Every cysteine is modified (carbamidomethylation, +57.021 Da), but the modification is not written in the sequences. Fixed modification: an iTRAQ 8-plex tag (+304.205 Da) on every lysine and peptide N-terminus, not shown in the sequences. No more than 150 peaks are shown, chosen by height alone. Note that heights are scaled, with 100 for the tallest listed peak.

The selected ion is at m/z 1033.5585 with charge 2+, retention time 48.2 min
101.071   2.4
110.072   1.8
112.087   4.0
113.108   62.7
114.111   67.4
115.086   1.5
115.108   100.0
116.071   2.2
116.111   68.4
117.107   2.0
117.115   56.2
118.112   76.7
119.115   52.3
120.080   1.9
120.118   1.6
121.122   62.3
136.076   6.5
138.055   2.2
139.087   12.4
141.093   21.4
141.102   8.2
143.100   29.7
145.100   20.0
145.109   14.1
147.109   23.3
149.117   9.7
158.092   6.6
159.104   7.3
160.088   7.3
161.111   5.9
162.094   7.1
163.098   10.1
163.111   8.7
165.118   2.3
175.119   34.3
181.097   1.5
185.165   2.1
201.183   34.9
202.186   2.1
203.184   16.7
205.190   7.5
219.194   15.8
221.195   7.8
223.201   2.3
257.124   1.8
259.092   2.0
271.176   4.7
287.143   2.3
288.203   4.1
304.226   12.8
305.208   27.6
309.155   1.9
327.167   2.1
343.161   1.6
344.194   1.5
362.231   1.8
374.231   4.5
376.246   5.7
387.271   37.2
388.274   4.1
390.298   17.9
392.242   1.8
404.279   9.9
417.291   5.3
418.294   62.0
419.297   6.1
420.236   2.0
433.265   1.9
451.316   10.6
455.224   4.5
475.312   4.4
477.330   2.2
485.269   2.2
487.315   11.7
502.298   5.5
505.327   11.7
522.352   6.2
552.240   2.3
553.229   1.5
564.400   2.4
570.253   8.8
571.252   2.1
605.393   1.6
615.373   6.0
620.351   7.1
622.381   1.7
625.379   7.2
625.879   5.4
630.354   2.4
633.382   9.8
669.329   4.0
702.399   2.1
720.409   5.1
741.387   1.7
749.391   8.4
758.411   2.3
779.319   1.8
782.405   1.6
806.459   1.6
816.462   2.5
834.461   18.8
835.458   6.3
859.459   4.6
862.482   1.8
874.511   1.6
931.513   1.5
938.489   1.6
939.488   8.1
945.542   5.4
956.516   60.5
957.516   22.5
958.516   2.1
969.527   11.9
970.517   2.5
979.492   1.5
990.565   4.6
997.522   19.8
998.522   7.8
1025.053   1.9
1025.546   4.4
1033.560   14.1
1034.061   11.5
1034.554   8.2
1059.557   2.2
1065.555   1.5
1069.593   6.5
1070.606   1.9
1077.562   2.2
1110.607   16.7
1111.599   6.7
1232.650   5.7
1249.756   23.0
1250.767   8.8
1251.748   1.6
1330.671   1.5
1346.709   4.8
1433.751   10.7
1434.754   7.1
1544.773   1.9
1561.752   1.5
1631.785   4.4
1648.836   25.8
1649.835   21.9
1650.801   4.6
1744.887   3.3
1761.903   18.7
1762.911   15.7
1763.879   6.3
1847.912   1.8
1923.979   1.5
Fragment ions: 175.12 (y1 +R), 288.20 (y2 +L), 387.27 (y3 +V), 502.30 (y4 +D), 630.35 (y5 +Q), 758.41 (y6 +Q), 859.46 (y7 +T), 956.52 (y8 +P), 1069.59 (y9 +I), 1232.65 (y10 +Y), 1346.71 (y11 +N), 1433.75 (y12 +S), 1648.84 (y14 +SQ), 418.29 (b1 +I), 505.33 (b2 +S), 633.38 (b3 +Q), 720.41 (b4 +S), 834.46 (b5 +N), 997.52 (b6 +Y), 1110.61 (b7 +I), 158.09 (y1-NH3), 271.18 (y2-NH3), 485.27 (y4-NH3), 741.39 (y6-NH3), 938.49 (y8-H2O), 939.49 (y8-NH3), 1544.77 (y13-NH3), 1631.79 (y14-NH3), 487.32 (b2-H2O), 615.37 (b3-H2O), 702.40 (b4-H2O), 816.46 (b5-H2O), 1761.90 (b13-NH3), 390.30 (a1), 477.33 (a2), 605.39 (a3), 969.53 (a6), 1025.05 (precursor-NH3++), 1033.56 (precursor++), 257.12 (internal QQ), 309.16 (internal PTQ-H2O), 327.17 (internal PTQ), 343.16 (internal QDV), 455.22 (internal PTQQ), 570.25 (internal PTQQD), 101.07 (imm. Q), 112.09 (imm. R-NH3), 136.08 (imm. Y), 113.11 (tag reporter), 114.11 (tag reporter), 115.11 (tag reporter), 116.11 (tag reporter), 117.11 (tag reporter), 117.12 (tag reporter), 118.11 (tag reporter), 119.12 (tag reporter), 120.12 (tag reporter), 121.12 (tag reporter), 388.27 (y3 iso1), 419.30 (b1 iso1), 571.25 (internal PTQQD iso1), 835.46 (b5 iso1), 957.52 (y8 iso1), 958.52 (y8 iso2), 998.52 (b6 iso1), 1025.55 (precursor-NH3++ iso1), 1034.06 (precursor++ iso1), 1434.75 (y12 iso1), 1649.84 (y14 iso1), 1762.91 (b13-NH3 iso1)
Proposed peptide: ISQSNYIPTQQDVLR (99%)
PTMs: only the fixed ones; Chemical formula: C83[13C]7H148N25[15N]O29; Error: -4.2 ppm; Share of listed intensity explained: 69%; Bond coverage: 14 of 14; Protein match: Guanine nucleotide-binding protein G(i) subunit alpha-3 (GNAI3, P08754); Species: Homo sapiens

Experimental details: Sample origin: Homo sapiens. Sample details: material: uterosacral ligament connective tissue. Digest: trypsin. These spectra were measured on Q Exactive.